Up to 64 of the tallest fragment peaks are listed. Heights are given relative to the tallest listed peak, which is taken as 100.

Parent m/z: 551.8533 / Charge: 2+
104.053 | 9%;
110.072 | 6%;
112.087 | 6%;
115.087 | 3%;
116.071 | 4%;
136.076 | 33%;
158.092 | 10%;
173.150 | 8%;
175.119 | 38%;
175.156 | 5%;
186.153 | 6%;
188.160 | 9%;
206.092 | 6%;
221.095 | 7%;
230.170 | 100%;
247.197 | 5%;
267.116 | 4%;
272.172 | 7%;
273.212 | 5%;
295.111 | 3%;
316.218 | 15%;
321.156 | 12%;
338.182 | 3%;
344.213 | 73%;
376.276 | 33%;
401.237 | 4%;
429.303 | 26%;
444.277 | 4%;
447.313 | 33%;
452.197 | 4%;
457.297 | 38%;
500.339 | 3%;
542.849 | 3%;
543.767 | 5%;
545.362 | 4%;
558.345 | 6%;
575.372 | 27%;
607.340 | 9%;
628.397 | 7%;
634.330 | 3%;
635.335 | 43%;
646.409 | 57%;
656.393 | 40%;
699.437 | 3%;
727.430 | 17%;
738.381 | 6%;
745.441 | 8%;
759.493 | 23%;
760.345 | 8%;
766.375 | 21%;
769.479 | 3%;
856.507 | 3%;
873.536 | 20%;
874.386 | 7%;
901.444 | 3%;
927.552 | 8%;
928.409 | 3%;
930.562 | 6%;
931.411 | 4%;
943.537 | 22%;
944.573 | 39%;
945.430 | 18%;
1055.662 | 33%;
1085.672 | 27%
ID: [+229.1629]-VGAQAAK[+229.1629] (50%); or [+229.1629]-VGAAQAK[+229.1629] (5%)
The order of two neighbouring residues is in doubt.
Observed mass: 1101.692 Da
Identified fragments for the first candidate: whole tag (230.170), y1 (376.276), a3 (429.303), y2 (447.313), b3 (457.297), y3-H2O (500.339), p-H2O 2+ (542.849), y4-H2O (628.397), y4 (646.409), b5 (656.393), a6 (699.437), b6 (727.430)

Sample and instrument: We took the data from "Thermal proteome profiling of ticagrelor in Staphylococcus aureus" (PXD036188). Source organism: Staphylococcus aureus. The sample: tmt mix: ticagrelor doses and temperatures (2D thermal proteome profiling). Digestion enzyme: trypsin. Run on Q Exactive.